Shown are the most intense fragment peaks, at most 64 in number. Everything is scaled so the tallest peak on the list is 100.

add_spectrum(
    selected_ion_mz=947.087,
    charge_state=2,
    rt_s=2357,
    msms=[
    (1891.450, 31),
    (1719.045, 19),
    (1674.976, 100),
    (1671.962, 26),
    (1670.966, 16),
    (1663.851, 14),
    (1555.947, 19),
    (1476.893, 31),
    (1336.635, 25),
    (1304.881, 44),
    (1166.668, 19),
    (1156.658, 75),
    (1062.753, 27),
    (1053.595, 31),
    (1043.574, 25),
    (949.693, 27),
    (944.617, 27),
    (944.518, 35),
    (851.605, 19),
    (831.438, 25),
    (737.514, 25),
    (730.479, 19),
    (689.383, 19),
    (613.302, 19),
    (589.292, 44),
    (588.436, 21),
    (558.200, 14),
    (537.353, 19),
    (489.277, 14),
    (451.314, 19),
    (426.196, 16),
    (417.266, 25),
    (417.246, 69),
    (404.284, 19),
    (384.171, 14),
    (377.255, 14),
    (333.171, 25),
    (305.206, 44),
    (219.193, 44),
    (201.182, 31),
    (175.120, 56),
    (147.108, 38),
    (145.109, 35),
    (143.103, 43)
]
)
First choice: (itraq8)-K(itraq8)LVIIEGDLER, secure
Mods: an iTRAQ 8-plex tag on the N-terminus and an iTRAQ 8-plex tag on K1
Bonds covered: 7 of 10
Neutral mass: 1892.159 Da
Order not fixed by the main ion series: I5-E6, G7-D8, L9-E10
Annotation:
175.120  y1
417.246  y3
589.292  y5
737.514  b1
944.518  y8
1043.574  y9
1062.753  b4
1156.658  y10
1304.881  b6
1719.045  b10

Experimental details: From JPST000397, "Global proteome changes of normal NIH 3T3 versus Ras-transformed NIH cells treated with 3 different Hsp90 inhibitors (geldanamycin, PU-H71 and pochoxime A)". Organism(s): Mus musculus. Recorded for this sample: material: cultured fibroblast cells; time: 24 h treatment; medium: DMEM with 10% fetal bovine serum; mixed in run: normal NIH-3T3 and Ras-transformed NIH-3T3 cells treated with vehicle (DMSO), geldanamycin, PU-H71 or pochoxime A. The digestion used trypsin. Instrument used: TripleTOF 5600.